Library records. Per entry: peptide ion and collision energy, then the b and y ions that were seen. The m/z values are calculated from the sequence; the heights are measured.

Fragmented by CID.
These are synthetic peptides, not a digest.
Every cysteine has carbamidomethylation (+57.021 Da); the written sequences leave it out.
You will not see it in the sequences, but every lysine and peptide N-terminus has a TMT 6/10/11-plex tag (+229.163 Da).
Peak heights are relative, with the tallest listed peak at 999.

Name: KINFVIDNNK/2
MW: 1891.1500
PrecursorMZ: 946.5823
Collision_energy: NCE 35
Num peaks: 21
376.276 130 y1
490.319 50 y2
587.428 400 b1
604.362 709 y3
644.905 120 b7++
700.512 130 b2
701.927 40 b8++
719.389 250 y4
758.948 30 b9++
814.555 170 b3
832.473 210 y5
931.541 130 y6
961.624 120 b4
1060.692 230 b5
1078.609 110 y7
1173.776 200 b6
1192.652 160 y8
1288.803 999 b7
1305.736 200 y9
1402.846 50 b8
1516.889 80 b9

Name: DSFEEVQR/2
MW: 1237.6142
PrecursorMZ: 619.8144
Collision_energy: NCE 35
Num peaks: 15
175.119 40 y1
303.178 30 y2
345.197 290 b1
402.246 480 y3
404.203 50 y6++
432.229 100 b2
531.289 430 y4
579.298 190 b3
660.331 60 y5
708.340 589 b4
807.400 110 y6
837.383 999 b5
894.432 490 y7
936.451 420 b6
1064.510 290 b7

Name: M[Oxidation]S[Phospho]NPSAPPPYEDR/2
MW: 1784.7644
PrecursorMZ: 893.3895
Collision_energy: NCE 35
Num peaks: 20
290.146 30 y2
377.206 30 b1
419.188 10 y3
544.204 30 b2
658.247 60 b3
679.305 50 y5
705.290 10 y12++
755.300 10 b4
776.357 110 y6
842.332 30 b5
873.410 999 y7
913.369 290 b6
944.447 100 y8
1010.422 20 b7
1031.479 20 y9
1128.532 410 y10
1242.575 220 y11
1409.573 20 y12
1496.633 30 b11
1611.660 60 b12

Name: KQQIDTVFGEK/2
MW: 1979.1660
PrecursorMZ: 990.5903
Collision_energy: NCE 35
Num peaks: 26
376.276 190 y1
505.318 50 y2
536.332 40 b5++
562.340 200 y3
586.856 30 b6++
587.428 190 b1
636.390 20 b7++
709.408 240 y4
709.924 60 b8++
715.487 120 b2
738.435 20 b9++
802.956 70 b10++
808.477 70 y5
843.545 140 b3
909.524 889 y6
956.629 120 b4
1024.551 140 y7
1071.656 999 b5
1137.635 80 y8
1172.704 90 b6
1265.694 80 y9
1271.772 180 b7
1393.752 160 y10
1418.841 200 b8
1475.862 40 b9
1604.905 240 b10

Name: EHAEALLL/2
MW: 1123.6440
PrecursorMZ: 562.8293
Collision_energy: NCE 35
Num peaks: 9
245.186 30 y2
348.679 20 b4++
384.198 420 b5++
440.740 999 b6++
496.272 30 b2
497.282 549 b7++
696.351 20 b4
767.389 40 b5
880.473 110 b6

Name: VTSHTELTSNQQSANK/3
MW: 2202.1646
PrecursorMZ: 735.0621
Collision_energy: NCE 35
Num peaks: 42
245.663 14 y2++
324.698 29 y4++
327.692 58 b4++
329.239 29 b1
376.276 246 y1
388.727 29 y5++
430.286 43 b2
442.737 232 b6++
452.756 43 y6++
490.319 449 y2
499.279 261 b7++
517.318 29 b3
549.803 217 b8++
553.294 43 y8++
561.356 362 y3
593.319 58 b9++
603.817 29 y9++
648.388 652 y4
650.341 275 b10++
654.377 87 b4
660.359 376 y10++
714.370 999 b11++
724.881 58 y11++
755.425 58 b5
775.405 58 y12++
776.446 290 y5
778.399 637 b12++
821.915 159 b13++
843.934 43 y13++
857.434 304 b14++
884.468 101 b6
887.450 72 y14++
904.505 116 y6
914.455 188 b15++
937.974 43 y15++
997.552 87 b7
1018.548 130 y7
1098.599 72 b8
1105.580 145 y8
1206.628 72 y9
1299.674 29 b10
1427.733 14 b11

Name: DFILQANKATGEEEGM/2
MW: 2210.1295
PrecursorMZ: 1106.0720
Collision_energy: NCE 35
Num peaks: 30
345.197 190 b1
492.266 270 b2
605.350 430 b3
694.919 220 b8++
718.434 350 b4
730.437 230 b9++
752.277 30 y7
780.961 290 b10++
809.472 140 b11++
823.314 40 y8
846.492 410 b5
860.443 120 y14++
873.993 599 b12++
917.529 240 b6
933.977 20 y15++
938.514 719 b13++
1003.036 999 b14++
1031.572 659 b7
1180.572 150 y9
1294.615 270 y10
1365.652 400 y11
1388.830 190 b8
1459.867 170 b9
1493.710 230 y12
1560.915 50 b10
1606.794 310 y13
1617.937 20 b11
1719.878 90 y14
1746.979 20 b12
1866.947 180 y15

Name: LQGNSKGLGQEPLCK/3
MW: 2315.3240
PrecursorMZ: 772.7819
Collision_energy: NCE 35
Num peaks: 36
343.254 95 b1
373.725 21 y4++
376.276 84 y1
471.313 74 b2
528.334 21 b3
536.306 158 y2
543.837 74 b6++
572.348 158 b7++
615.839 95 y9++
628.890 168 b8++
642.377 53 b4
649.390 63 y3
657.401 126 b9++
721.430 337 b10++
729.409 42 b5
746.443 757 y4
785.951 999 b11++
794.468 53 y10++
834.478 53 b12++
837.984 42 y11++
875.486 116 y5
891.020 105 b13++
895.006 32 y12++
923.516 231 y13++
971.035 32 b14++
987.546 231 y14++
1003.544 53 y6
1060.566 168 y7
1086.667 32 b6
1143.689 11 b7
1173.650 21 y8
1230.671 63 y9
1256.773 21 b8
1313.794 21 b9
1441.853 21 b10
1570.895 42 b11

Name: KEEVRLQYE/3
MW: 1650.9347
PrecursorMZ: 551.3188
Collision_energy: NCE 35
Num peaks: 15
294.218 130 b1++
311.124 304 y2
358.739 478 b2++
404.222 87 y6++
423.260 999 b3++
439.182 391 y3
472.794 130 b4++
607.387 608 b6++
671.416 478 b7++
708.367 87 y5
752.948 261 b8++
807.436 521 y6
845.513 43 b3
936.479 304 y7
1065.521 87 y8

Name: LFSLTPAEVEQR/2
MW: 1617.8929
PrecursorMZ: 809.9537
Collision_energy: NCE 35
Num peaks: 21
303.178 410 y2
343.254 390 b1
414.714 10 y7++
432.220 30 y3
490.323 320 b2
531.289 420 y4
577.355 370 b3
660.331 40 y5
690.439 450 b4
731.368 60 y6
791.486 999 b5
828.421 859 y7
929.469 519 y8
959.576 90 b7
1042.553 280 y9
1088.619 430 b8
1129.585 529 y10
1187.687 170 b9
1276.653 759 y11
1316.730 539 b10
1444.788 120 b11